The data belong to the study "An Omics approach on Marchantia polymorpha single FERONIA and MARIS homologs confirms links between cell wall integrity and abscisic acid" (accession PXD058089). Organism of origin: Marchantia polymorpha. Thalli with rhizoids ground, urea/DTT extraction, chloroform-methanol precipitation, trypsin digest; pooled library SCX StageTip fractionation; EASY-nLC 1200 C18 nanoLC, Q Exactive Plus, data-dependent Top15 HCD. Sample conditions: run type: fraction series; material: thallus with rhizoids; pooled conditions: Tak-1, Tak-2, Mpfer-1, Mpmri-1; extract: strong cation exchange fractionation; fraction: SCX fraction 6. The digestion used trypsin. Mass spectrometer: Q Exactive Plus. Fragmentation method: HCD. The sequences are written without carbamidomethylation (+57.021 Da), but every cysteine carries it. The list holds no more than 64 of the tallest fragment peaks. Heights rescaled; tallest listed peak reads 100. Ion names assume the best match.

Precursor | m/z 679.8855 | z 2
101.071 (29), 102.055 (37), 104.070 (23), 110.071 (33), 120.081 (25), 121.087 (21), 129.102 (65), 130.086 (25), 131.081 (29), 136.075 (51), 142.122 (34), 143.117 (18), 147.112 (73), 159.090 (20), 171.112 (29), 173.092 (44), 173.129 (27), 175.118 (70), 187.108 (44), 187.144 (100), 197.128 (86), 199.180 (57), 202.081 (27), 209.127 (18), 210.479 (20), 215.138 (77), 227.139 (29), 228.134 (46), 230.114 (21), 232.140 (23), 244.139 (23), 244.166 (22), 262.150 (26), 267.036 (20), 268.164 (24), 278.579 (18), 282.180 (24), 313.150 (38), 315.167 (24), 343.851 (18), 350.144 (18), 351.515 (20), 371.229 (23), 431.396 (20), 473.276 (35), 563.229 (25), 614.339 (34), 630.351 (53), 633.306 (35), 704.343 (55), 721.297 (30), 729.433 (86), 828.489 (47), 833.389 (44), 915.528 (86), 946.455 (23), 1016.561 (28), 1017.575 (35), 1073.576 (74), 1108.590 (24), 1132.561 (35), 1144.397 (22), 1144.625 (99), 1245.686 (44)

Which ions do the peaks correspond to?
187.144	a2
1144.625	y11
197.128	b2-H2O
729.433	y6
915.528	y8
215.138	b2
1073.576	y10
147.112	y1
129.102	y1-H2O
630.351	b7
828.489	y7
1245.686	y12
614.339	y12-H2O++
101.071	imm. Q
1016.561	y9
130.086	y1-NH3
268.164	b3-H2O
371.229	y3-NH3
230.114	int TAG

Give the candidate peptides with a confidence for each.
ITAGTSVVNQQLK (99%)

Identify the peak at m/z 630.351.
Peak m/z 630.351 -> b7: the first 7 residues (ITAGTSV), charge 1+.

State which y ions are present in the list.
y1, y6, y7, y8, y9, y10, y11 and y12.

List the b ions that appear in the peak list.
b2 and b7.